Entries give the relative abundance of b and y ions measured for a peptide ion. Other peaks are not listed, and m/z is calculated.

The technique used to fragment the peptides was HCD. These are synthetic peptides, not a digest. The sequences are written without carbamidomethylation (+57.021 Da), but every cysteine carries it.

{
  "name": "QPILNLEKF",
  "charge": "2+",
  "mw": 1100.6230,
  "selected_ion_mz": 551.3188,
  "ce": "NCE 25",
  "masses": [973.572,876.519,808.456,763.435,679.414,650.351,566.330,536.308,487.289,468.779,438.763,423.224,382.221,339.203,294.181,226.119,166.086],
  "heights": [3,32,10,78,1,100,2,48,8,13,13,28,7,5,97,1,78],
  "ann": ["y8","y7","b7","y6","b6","y5","b5","y4","y8^2","b8^2","y7^2","y3","y6^2","b3","y2","b2","y1"]
}

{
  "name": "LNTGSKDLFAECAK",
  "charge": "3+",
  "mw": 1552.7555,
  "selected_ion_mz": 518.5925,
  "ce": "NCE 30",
  "masses": [976.510,953.440,838.413,829.441,725.329,720.843,716.357,668.814,663.822,613.298,601.330,578.260,541.271,507.223,415.224,386.203,378.181,363.168,289.634,218.150,147.113],
  "heights": [2,35,19,14,88,31,20,2,9,11,2,100,4,38,2,3,29,9,1,11,8],
  "ann": ["b9","y8","y7","b8","y6","y13^2","b7","b12^2","y12^2","y11^2","b6","y5","y9^2","y4","b8^2","b4","y3","y6^2","y5^2","y2","y1"]
}

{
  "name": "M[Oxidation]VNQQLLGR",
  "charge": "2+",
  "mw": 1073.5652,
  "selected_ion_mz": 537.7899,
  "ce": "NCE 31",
  "masses": [927.537,828.469,730.355,714.426,617.271,586.367,489.213,458.309,414.738,361.154,345.224,247.111,232.140,175.119],
  "heights": [10,100,2,28,4,26,5,26,3,10,30,27,44,7],
  "ann": ["y8","y7","b6","y6","b5","y5","b4","y4","y7^2","b3","y3","b2","y2","y1"]
}

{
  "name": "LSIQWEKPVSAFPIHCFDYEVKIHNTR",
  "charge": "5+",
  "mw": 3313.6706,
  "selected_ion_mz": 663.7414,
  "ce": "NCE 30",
  "masses": [1421.717,1274.649,1215.605,1159.622,1117.544,1038.510,996.559,964.975,958.478,916.449,896.451,867.516,859.907,853.437,810.739,791.378,778.388,768.448,757.388,745.365,719.359,716.355,711.362,692.676,643.653,640.353,637.828,628.345,580.315,573.607,541.306,527.268,442.266,434.262,390.210,384.727,320.680,314.207,276.167,264.138,201.123,175.119],
  "heights": [6,12,14,8,24,12,6,100,11,19,10,21,93,18,64,68,15,44,12,46,65,6,19,31,96,97,11,4,53,57,3,88,14,47,25,25,19,3,4,10,83,17],
  "ann": ["y11","y10","y20^2","y9","y18^2","y16^2","y8","y15^2","y23^3","y14^2","y22^3","y7","y13^2","y21^3","y20^3","y12^2","y19^3","y6","b6","y18^3","b18^3","y17^3","y11^2","y16^3","y15^3","y5","y10^2","b5","y9^2","y13^3","b9^2","y4","b4","y7^2","y3","y6^2","y5^2","b3","y2","y4^2","b2","y1"]
}

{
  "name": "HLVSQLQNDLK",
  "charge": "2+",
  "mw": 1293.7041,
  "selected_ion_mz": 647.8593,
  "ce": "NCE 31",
  "masses": [1157.652,1148.606,1044.568,1035.522,945.500,858.468,806.452,730.409,678.393,617.325,565.309,518.265,489.267,350.219,260.197,251.150,147.113],
  "heights": [30,7,100,30,58,8,8,13,14,13,12,6,17,19,22,100,36],
  "ann": ["y10","b10","y9","b9","y8","y7","b7","y6","b6","y5","b5","b9^2","y4","b3","y2","b2","y1"]
}

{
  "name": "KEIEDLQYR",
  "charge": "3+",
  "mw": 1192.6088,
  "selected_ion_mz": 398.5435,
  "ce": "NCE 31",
  "masses": [728.383,694.352,615.298,579.325,500.271,466.241,371.229,338.182,258.145,175.119],
  "heights": [4,4,69,12,6,91,32,100,9,58],
  "ann": ["b6","y5","b5","y4","b4","y3","b3","y2","b2","y1"]
}

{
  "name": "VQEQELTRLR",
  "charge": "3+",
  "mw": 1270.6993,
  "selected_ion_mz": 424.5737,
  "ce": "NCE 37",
  "masses": [915.537,787.478,658.436,586.823,545.352,522.793,458.272,444.304,394.243,329.722,288.203,273.180,175.119],
  "heights": [3,7,7,46,6,72,41,3,14,24,20,5,100],
  "ann": ["y7","y6","y5","y9^2","y4","y8^2","y7^2","y3","y6^2","y5^2","y2","y4^2","y1"]
}

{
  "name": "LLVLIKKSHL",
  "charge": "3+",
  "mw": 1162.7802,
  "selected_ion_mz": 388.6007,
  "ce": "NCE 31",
  "masses": [838.551,725.467,612.383,525.855,484.288,469.313,419.779,363.237,356.193,269.161,227.175,132.102],
  "heights": [51,80,100,25,26,50,57,55,29,34,35,49],
  "ann": ["y7","y6","y5","y9^2","y4","y8^2","y7^2","y6^2","y3","y2","b2","y1"]
}

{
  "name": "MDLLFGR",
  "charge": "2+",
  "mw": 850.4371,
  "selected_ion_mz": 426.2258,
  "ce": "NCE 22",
  "masses": [720.404,605.377,492.293,473.243,379.209,360.159,303.192,247.075,232.140,175.119],
  "heights": [94,97,78,5,100,46,9,79,20,8],
  "ann": ["y6","y5","y4","b4","y3","b3","y5^2","b2","y2","y1"]
}

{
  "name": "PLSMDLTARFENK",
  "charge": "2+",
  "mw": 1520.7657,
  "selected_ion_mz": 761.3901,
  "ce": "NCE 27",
  "masses": [1424.720,1375.667,1311.636,1261.625,1224.604,1093.564,985.514,978.537,865.453,764.405,712.864,693.368,688.337,657.328,656.322,631.316,544.244,537.267,390.198,298.176,261.156,211.144,147.113],
  "heights": [8,8,69,36,25,52,8,48,44,27,56,8,19,6,100,6,50,7,6,42,51,52,14],
  "ann": ["y12","b12","y11","b11","y10","y9","b9","y8","y7","y6","y12^2","y5","b12^2","b6","y11^2","b11^2","b5","y4","y3","b3","y2","b2","y1"]
}

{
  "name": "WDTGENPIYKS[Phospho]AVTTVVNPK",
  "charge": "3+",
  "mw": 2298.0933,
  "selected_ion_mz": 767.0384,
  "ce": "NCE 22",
  "masses": [1057.014,1028.475,999.501,971.453,948.977,921.919,913.405,872.385,857.509,855.945,821.861,798.923,771.337,721.803,703.268,693.855,686.284,657.393,589.225,556.345,457.277,403.161,358.208,302.114,244.166],
  "heights": [27,14,58,23,26,22,36,12,100,34,35,52,88,81,21,27,22,64,13,30,34,9,27,24,17],
  "ann": ["y19^2","b18^2","y18^2","b17^2","y17^2","b16^2","b8","b15^2","y8","y15^2","b14^2","y14^2","b13^2","b12^2","b6","y12^2","b11^2","y6","b5","y5","y4","b3","y3","b2","y2"]
}

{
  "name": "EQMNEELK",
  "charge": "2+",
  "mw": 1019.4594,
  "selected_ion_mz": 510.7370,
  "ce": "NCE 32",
  "masses": [891.424,763.365,632.325,518.282,389.239,382.186,260.197,258.108,147.113],
  "heights": [3,100,78,28,18,5,42,16,53],
  "ann": ["y7","y6","y5","y4","y3","y6^2","y2","b2","y1"]
}

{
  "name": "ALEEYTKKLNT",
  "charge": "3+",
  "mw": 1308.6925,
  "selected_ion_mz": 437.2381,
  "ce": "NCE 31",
  "masses": [996.536,867.493,704.430,619.835,603.382,563.293,498.772,475.287,434.250,352.719,234.108,185.128,120.066],
  "heights": [23,58,78,48,66,100,45,65,65,12,31,55,40],
  "ann": ["y8","y7","y6","y10^2","y5","y9^2","y8^2","y4","y7^2","y6^2","y2","b2","y1"]
}

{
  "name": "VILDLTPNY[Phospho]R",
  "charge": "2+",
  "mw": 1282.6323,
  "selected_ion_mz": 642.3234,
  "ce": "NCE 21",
  "masses": [1071.487,958.403,843.376,730.292,655.403,629.244,592.789,554.355,536.247,441.271,422.192,418.149,326.244,213.160,175.119],
  "heights": [62,49,22,75,27,100,6,30,73,34,3,1,20,55,2],
  "ann": ["y8","y7","y6","y5","b6","y4","y9^2","b5","y8^2","b4","y6^2","y2","b3","b2","y1"]
}